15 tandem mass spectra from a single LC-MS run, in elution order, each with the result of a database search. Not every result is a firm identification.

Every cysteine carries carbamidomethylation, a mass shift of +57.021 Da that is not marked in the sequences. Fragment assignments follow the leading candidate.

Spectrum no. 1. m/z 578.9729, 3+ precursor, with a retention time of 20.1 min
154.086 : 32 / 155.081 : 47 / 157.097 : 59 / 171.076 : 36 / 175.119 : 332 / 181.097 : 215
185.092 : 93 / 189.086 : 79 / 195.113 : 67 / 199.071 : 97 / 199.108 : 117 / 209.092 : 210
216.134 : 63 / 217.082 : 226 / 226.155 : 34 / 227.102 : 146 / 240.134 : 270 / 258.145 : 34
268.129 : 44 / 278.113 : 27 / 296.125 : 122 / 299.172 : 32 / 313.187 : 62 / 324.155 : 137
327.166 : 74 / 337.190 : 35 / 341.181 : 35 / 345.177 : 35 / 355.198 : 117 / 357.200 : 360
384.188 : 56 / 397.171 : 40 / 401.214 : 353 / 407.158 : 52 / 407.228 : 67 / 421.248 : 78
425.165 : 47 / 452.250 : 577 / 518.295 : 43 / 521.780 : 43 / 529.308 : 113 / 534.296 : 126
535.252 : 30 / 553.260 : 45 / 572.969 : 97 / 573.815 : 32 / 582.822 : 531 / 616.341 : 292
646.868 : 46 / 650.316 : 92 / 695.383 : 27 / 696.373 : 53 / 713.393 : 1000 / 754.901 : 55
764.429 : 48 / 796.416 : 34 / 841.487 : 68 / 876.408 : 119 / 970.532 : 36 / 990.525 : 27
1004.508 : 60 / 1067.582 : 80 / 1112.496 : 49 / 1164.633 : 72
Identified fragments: 175.119 = y1, 401.214 = y3, 529.308 = y4, 616.341 = y5, 713.393 = y6, 357.200 = y6^2, 841.487 = y7, 421.248 = y7^2, 970.532 = y8, 1067.582 = y9, 534.296 = y9^2, 1164.633 = y10, 582.822 = y10^2, 646.868 = y11^2, 754.901 = y13^2, 227.102 = b2, 384.188 = y3-17, 695.383 = y6-18, 696.373 = y6-17, 573.815 = y10-18^2, 209.092 = b2-18, 296.125 = b3-18, 425.165 = b4-18, 553.260 = b5-18, 650.316 = b6-18, 876.408 = b8-18, 1004.508 = b9-18, 199.108 = a2, 572.969 = parent-18^3, 157.097 = int PS-28, 185.092 = int PS, 189.086 = int SE-28, 195.113 = int PP, 199.071 = int SE-18, 216.134 = int SK, 217.082 = int SE, 226.155 = int KP, 240.134 = int EK-18, 258.145 = int EK, 313.187 = int KPS, 324.155 = int PPE, 327.166 = int SEK-18, 345.177 = int SEK, 355.198 = int EKP, 452.250 = int EKPP
Sequence: EPSEKPPEKPSKPER
Match confidence: confident, 99%
Error: +1.2 ppm
Backbone bonds with an ion: 11 of 14
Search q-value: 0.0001
Taxon: Mus musculus
Order not shown by the fragments: E1-P2, S3-E4, P13-E14

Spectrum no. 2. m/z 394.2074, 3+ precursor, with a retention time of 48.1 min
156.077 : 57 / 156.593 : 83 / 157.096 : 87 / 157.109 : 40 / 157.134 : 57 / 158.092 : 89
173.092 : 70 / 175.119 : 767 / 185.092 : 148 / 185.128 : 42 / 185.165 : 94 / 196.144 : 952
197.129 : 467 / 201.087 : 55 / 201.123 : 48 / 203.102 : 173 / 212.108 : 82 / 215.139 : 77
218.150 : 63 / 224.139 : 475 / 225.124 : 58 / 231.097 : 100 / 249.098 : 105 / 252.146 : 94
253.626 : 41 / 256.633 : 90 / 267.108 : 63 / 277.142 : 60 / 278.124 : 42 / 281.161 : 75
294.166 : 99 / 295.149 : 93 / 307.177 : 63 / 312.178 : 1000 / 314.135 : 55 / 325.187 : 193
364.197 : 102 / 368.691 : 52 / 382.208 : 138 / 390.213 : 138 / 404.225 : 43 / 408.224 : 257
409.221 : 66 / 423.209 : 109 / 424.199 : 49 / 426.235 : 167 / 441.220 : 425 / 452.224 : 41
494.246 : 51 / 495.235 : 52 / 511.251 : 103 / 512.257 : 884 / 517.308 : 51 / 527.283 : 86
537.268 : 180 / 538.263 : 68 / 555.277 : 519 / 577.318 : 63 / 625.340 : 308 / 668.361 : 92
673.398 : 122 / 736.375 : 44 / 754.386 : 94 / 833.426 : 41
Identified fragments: 175.119 = y1, 312.178 = y2, 156.593 = y2^2, 441.220 = y3, 512.257 = y4, 256.633 = y4^2, 625.340 = y5, 754.386 = y6, 225.124 = b2, 157.109 = y1-18, 158.092 = y1-17, 294.166 = y2-18, 295.149 = y2-17, 423.209 = y3-18, 212.108 = y3-18^2, 494.246 = y4-18, 495.235 = y4-17, 736.375 = y6-18, 368.691 = y6-18^2, 197.129 = a2, 157.134 = int LA-28, 173.092 = int AE-28, 185.092 = int TT-18, 185.128 = int LA, 201.087 = int AE, 203.102 = int TT, 215.139 = int IT, 231.097 = int TE, 249.098 = int EH-18, 267.108 = int EH
Sequence: (pyro)-QITTELAEHR
Match confidence: probable, 90%
Error: +10.1 ppm
Backbone bonds with an ion: 7 of 9
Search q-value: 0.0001
Taxon: Mus musculus
Order not shown by the fragments: Q1-I2

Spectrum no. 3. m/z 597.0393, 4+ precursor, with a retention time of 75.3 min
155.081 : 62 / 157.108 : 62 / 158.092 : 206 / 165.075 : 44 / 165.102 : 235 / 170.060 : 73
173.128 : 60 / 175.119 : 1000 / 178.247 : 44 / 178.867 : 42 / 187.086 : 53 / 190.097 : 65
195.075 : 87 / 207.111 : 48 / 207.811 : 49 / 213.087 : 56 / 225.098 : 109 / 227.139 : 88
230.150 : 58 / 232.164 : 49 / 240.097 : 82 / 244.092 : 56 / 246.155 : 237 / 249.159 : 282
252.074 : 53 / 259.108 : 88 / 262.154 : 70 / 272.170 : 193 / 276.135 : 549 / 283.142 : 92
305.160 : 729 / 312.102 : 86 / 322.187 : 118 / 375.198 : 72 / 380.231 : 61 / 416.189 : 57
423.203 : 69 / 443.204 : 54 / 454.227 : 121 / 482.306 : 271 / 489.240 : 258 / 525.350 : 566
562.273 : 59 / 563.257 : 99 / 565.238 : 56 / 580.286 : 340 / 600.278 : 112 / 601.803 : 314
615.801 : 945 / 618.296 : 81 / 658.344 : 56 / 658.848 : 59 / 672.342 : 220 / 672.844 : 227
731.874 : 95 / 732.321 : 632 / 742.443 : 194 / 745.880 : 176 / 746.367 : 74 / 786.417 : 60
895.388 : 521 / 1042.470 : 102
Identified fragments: 175.119 = y1, 246.155 = y2, 375.198 = y3, 489.240 = y4, 732.321 = y6, 895.388 = y7, 454.227 = b8^2, 615.801 = b11^2, 672.342 = b12^2, 745.880 = b13^2, 157.108 = y1-18, 158.092 = y1-17, 600.278 = y5-17, 305.160 = b5-17^2, 746.367 = b6-17, 155.081 = int GP, 225.098 = int HS, 244.092 = int DQ, 672.844 = b12^2 isotope
Sequence: SRRPEHSGPPELFYDQNEAR
Match confidence: probable, 90%
Error: +1.0 ppm
Backbone bonds with an ion: 9 of 19
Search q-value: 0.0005
Taxon: Mus musculus
Order not shown by the fragments: S1-G8, P9-E11, D15-Q16

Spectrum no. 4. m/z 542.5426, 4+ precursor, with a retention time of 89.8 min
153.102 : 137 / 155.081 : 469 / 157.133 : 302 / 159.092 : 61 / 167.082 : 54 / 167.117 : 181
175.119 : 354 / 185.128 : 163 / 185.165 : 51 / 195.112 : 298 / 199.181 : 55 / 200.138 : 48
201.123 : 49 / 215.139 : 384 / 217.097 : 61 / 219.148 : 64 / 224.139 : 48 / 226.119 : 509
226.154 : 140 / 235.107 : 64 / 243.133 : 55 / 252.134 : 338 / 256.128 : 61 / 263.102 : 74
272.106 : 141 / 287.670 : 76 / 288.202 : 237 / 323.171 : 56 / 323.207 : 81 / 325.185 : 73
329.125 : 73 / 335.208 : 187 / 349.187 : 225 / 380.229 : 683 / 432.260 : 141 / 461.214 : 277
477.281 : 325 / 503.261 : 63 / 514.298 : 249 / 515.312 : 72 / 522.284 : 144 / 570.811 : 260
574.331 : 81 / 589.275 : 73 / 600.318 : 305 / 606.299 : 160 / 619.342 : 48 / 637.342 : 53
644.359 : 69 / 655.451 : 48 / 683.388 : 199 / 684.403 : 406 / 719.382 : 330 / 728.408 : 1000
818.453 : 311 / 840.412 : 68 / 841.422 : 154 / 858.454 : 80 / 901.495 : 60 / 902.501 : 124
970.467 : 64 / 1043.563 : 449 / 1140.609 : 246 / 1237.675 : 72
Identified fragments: none
Sequence: unknown

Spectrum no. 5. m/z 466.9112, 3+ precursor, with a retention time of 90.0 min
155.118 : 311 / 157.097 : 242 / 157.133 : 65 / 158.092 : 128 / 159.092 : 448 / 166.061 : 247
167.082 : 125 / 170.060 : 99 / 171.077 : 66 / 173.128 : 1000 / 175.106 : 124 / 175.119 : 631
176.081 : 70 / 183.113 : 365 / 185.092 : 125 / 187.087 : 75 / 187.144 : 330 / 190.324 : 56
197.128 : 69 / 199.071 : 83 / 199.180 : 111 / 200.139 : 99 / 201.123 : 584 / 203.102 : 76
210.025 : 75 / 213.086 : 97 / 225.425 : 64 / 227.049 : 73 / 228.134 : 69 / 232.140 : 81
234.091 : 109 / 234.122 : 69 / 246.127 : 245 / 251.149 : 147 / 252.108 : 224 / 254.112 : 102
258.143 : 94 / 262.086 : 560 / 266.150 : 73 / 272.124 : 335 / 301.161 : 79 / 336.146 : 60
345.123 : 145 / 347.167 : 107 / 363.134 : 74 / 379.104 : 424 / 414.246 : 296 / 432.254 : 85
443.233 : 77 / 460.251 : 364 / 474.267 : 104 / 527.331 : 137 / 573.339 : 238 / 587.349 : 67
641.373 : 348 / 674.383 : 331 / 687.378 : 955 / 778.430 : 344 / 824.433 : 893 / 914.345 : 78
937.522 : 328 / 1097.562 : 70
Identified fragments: none
Sequence: no confident match

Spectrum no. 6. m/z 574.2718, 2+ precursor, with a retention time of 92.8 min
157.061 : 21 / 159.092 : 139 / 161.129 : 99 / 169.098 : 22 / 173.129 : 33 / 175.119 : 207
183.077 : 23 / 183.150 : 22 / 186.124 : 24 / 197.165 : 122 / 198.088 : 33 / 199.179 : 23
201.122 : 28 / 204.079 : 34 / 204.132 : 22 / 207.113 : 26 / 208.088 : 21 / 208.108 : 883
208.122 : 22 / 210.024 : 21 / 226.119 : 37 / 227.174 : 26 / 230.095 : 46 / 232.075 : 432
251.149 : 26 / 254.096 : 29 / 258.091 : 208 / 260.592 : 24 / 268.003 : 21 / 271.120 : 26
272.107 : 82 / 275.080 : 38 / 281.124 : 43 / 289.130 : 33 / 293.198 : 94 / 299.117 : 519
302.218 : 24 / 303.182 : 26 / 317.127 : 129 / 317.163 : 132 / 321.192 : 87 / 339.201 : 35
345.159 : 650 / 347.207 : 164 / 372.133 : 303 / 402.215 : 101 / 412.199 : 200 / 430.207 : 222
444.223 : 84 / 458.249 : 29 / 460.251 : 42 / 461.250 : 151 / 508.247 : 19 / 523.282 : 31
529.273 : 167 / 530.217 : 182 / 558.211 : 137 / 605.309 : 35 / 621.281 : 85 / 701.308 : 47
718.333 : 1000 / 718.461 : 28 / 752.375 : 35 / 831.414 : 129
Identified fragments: none
Sequence: unidentified

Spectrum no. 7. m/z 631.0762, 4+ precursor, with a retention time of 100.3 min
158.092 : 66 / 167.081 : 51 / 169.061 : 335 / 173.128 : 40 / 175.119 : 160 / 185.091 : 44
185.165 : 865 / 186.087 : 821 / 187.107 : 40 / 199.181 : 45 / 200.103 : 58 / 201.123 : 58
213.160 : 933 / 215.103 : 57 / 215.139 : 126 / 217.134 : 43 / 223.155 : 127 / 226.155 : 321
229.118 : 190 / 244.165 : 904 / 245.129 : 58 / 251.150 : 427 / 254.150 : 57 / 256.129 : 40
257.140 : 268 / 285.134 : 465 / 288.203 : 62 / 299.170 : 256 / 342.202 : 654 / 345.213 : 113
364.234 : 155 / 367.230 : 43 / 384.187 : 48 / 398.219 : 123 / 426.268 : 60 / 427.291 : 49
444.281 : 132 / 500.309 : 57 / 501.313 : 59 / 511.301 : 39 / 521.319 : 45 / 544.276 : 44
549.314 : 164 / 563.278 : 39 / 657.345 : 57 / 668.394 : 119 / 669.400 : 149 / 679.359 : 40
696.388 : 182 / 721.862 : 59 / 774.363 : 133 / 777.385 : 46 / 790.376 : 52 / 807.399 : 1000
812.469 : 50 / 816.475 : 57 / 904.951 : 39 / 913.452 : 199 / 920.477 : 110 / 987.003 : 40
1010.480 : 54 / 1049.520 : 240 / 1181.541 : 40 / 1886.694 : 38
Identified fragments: 244.165 = y2, 345.213 = y3, 444.281 = y4, 812.469 = y7, 657.345 = y11^2, 721.862 = y12^2, 913.452 = y16^2, 987.003 = y17^2, 186.087 = b2, 299.170 = b3, 549.314 = b5, 696.388 = b6, 226.155 = y2-18, 426.268 = y4-18, 398.219 = y7-17^2, 777.385 = y13-17^2, 904.951 = y16-17^2, 169.061 = b2-17, 679.359 = b6-17, 158.092 = a2, 521.319 = a5, 668.394 = a6, 256.129 = int PSA, 364.234 = int LLH, 384.187 = int PSAQ, 511.301 = int LLHF
Sequence: ANLLHFPSAQEEDKERPDVTPK
Match confidence: probable, 90%
Error: +5.9 ppm
Backbone bonds with an ion: 10 of 21
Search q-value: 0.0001
Order not shown by the fragments: A1-N2, L4-H5, P7-Q10, E12-E15, R16-D18, P21-K22

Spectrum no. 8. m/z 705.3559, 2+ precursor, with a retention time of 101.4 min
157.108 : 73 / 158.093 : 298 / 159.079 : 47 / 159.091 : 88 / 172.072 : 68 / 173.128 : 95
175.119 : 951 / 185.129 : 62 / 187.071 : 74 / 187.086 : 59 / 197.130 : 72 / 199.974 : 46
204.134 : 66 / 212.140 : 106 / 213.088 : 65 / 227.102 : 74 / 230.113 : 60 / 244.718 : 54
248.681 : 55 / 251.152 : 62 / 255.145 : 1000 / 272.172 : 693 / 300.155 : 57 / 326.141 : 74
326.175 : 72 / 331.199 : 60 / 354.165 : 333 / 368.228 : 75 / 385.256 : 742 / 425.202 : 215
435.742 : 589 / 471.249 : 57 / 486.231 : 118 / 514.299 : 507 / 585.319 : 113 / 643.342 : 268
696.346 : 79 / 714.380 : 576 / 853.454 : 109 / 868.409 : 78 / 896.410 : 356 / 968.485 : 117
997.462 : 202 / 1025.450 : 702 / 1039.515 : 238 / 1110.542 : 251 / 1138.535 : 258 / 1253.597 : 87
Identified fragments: 175.119 = y1, 272.172 = y2, 385.256 = y3, 514.299 = y4, 643.342 = y5, 714.380 = y6, 435.742 = y7^2, 585.319 = y10^2, 354.165 = b3, 425.202 = b4, 896.410 = b8, 1025.450 = b9, 1138.535 = b10, 157.108 = y1-18, 158.093 = y1-17, 255.145 = y2-17, 368.228 = y3-17, 853.454 = y7-17, 968.485 = y8-17, 1039.515 = y9-17, 213.088 = a2, 326.175 = a3, 997.462 = a9, 1110.542 = a10, 696.346 = parent-18^2, 185.129 = int LA, 187.071 = int AD, 300.155 = int LAD, 486.231 = int RAEE
Sequence: (pyro)-QELADRAEELPR
Match confidence: confident, 99%
Error: +1.8 ppm
Backbone bonds with an ion: 10 of 11
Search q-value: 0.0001
Taxon: Mus musculus
Order not shown by the fragments: Q1-E2

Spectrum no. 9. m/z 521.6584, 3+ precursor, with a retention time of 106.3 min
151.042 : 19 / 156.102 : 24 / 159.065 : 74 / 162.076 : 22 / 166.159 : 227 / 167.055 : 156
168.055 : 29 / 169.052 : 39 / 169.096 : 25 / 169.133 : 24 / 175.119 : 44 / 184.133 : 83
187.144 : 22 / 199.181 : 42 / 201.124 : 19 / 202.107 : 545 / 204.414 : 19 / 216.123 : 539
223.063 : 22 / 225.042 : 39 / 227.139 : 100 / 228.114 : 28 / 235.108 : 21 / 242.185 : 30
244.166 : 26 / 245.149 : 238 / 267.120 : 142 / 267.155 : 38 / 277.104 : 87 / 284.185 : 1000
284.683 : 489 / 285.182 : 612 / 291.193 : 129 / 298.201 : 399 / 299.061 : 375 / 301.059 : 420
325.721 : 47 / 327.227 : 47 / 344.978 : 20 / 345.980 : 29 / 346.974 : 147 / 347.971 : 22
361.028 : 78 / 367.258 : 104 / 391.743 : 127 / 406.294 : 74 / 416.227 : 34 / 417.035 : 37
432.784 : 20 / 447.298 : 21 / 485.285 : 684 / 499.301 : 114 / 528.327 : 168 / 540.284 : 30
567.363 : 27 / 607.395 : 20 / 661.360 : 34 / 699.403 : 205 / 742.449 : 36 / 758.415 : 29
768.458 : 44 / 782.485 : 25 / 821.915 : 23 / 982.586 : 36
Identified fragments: none
Sequence: no confident match

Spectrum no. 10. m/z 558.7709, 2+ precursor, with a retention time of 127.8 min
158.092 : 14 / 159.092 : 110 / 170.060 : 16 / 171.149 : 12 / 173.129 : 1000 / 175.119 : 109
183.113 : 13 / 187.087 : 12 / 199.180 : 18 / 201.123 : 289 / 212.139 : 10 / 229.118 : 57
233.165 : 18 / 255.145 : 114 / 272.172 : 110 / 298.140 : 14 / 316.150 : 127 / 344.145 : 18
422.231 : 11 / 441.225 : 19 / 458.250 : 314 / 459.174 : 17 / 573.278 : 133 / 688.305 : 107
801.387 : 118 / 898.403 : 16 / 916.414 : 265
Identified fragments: 175.119 = y1, 272.172 = y2, 458.250 = y3, 573.278 = y4, 688.305 = y5, 801.387 = y6, 916.414 = y7, 201.123 = b2, 316.150 = b3, 158.092 = y1-17, 255.145 = y2-17, 441.225 = y3-17, 898.403 = y7-18, 183.113 = b2-18, 298.140 = b3-18, 173.129 = a2, 229.118 = int LD, 344.145 = int DLD, 459.174 = int DLDD, 159.092 = imm W
Sequence: SLDLDDWPR
Match confidence: confident, 99%
Error: +2.2 ppm
Backbone bonds with an ion: 7 of 8
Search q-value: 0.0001
Taxon: Mus musculus
Order not shown by the fragments: S1-L2

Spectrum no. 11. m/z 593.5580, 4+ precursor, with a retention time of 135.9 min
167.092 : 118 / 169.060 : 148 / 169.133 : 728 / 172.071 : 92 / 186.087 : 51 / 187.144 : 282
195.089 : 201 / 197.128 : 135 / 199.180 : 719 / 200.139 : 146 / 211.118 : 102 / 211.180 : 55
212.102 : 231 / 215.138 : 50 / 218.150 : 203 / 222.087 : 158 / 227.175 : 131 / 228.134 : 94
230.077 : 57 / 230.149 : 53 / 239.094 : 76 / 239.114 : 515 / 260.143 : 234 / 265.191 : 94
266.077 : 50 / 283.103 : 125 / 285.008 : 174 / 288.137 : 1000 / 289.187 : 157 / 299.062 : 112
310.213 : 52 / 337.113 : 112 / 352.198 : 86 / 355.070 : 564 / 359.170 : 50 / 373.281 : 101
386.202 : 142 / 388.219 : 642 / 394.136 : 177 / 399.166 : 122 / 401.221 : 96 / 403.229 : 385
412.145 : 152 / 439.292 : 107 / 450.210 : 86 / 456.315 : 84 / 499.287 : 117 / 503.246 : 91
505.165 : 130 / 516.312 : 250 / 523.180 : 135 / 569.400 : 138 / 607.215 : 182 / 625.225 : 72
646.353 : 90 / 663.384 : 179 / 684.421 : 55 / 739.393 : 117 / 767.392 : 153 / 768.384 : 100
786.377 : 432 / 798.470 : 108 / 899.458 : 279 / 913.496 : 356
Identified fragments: none
Sequence: none found

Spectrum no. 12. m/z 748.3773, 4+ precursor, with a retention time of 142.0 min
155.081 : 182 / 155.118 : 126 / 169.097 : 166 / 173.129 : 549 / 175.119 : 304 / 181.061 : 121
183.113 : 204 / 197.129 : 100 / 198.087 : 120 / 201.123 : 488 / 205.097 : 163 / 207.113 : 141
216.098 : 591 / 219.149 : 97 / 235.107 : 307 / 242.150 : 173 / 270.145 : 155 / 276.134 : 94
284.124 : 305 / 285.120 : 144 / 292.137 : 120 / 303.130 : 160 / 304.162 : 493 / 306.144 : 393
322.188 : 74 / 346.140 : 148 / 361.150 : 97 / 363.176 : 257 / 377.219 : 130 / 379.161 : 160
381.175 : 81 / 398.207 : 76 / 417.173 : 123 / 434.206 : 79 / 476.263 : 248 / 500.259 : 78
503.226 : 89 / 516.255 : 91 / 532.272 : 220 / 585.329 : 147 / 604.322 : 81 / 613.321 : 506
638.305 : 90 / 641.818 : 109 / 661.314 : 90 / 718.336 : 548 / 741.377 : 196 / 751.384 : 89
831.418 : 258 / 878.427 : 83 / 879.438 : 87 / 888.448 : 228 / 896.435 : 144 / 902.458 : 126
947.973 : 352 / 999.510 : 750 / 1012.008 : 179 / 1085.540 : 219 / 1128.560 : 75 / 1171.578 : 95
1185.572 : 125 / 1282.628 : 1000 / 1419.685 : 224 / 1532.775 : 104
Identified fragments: none
Sequence: no reliable match
Some peaks fit a peptide that may have been co-isolated: LSSQYAAVFGAPGHALHPGEPALGEVEER [z=4] - 175.119 = y1, 201.123 = b2, 304.162 = y2, 532.272 = y4, 661.314 = y5, 718.336 = y6, 831.418 = y7, 902.458 = y8, 999.510 = y9, 1128.560 = y10, 1185.572 = y11, 1282.628 = y12, 1419.685 = y13, 1532.775 = y14

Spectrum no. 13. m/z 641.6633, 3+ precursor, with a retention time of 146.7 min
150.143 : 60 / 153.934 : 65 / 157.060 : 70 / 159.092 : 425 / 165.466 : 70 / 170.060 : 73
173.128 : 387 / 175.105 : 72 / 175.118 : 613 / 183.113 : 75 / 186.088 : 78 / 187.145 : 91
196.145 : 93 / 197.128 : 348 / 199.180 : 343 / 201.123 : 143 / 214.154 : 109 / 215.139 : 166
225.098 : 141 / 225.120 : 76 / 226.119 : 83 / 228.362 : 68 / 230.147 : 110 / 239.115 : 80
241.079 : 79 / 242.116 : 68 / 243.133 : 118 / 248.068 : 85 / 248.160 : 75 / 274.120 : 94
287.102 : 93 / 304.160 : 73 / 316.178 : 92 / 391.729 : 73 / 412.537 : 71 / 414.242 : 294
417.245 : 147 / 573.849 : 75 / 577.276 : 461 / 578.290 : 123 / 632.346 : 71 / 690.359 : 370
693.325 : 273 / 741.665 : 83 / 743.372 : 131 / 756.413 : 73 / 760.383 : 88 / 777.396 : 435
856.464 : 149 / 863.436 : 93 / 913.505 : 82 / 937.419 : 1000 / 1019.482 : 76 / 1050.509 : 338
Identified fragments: 175.118 = y1, 304.160 = y2, 417.245 = y3, 577.276 = y4, 690.359 = y5, 777.396 = y6, 937.419 = y7, 1050.509 = y8, 225.120 = b2-17, 743.372 = b6-17, 856.464 = b7-17, 214.154 = a2, 173.128 = int SI-28, 183.113 = int SI-18, 201.123 = int SI, 215.139 = int LE-28, 243.133 = int LE, 248.068 = int CS, 274.120 = int IC
Sequence: QIDKQFLICSICLER
Match confidence: confident, 99%
Error: -3.8 ppm
Backbone bonds with an ion: 8 of 14
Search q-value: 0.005
Order not shown by the fragments: Q1-L7

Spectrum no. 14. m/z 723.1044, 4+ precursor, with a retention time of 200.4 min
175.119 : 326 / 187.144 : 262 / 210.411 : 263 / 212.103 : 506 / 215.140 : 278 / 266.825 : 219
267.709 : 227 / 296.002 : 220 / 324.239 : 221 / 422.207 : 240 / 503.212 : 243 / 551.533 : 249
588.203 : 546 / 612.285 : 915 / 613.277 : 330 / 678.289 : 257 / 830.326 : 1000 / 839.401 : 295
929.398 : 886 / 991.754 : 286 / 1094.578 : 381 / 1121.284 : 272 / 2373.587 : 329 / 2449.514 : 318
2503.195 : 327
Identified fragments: 175.119 = y1, 612.285 = y6, 839.401 = y8, 1094.578 = y11, 588.203 = b5, 830.326 = b7, 929.398 = b8
Sequence: HDDGYLEVIGFTM(ox)TSLAALQVGGHGER
Match confidence: probable, 90%
Error: +4.2 ppm
Backbone bonds with an ion: 7 of 26
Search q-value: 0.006
Taxon: Mus musculus
Order not shown by the fragments: H1-Y5, L6-E7, I9-L16, A17-L19, Q20-V21, G22-E26

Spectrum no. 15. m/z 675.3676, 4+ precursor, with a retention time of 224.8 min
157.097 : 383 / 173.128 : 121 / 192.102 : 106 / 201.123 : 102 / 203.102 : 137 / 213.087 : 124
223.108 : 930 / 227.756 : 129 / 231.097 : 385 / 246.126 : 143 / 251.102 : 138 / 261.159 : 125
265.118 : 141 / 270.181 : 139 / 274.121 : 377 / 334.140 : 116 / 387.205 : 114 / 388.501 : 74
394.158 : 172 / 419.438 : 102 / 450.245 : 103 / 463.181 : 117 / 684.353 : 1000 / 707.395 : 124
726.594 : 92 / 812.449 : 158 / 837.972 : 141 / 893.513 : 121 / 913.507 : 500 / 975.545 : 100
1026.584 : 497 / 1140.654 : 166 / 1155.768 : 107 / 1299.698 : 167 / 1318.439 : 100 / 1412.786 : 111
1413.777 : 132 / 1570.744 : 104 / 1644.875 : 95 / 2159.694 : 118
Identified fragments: 450.245 = y4, 684.353 = y6, 812.449 = y7, 913.507 = y8, 1026.584 = y9, 1299.698 = y11, 1412.786 = y12, 893.513 = y15^2, 157.097 = b2, 270.181 = b3, 387.205 = int LLC, 394.158 = int YTE, 1413.777 = y12 isotope
Sequence: GVISYTEYLFLLCILTKPHAGFR
Match confidence: probable, 90%
Error: +2.2 ppm
Backbone bonds with an ion: 10 of 22
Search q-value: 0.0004
Taxon: Mus musculus
Order not shown by the fragments: G1-V2, S4-Y8, L9-L11, C13-I14, P18-H19, A20-R23

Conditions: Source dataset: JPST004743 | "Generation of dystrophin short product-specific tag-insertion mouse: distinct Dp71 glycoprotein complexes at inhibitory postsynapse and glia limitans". The origin of the sample is Mus musculus. Proteins were subjected to digestion with trypsin. Recorded with HCD fragmentation (instrument: Q Exactive).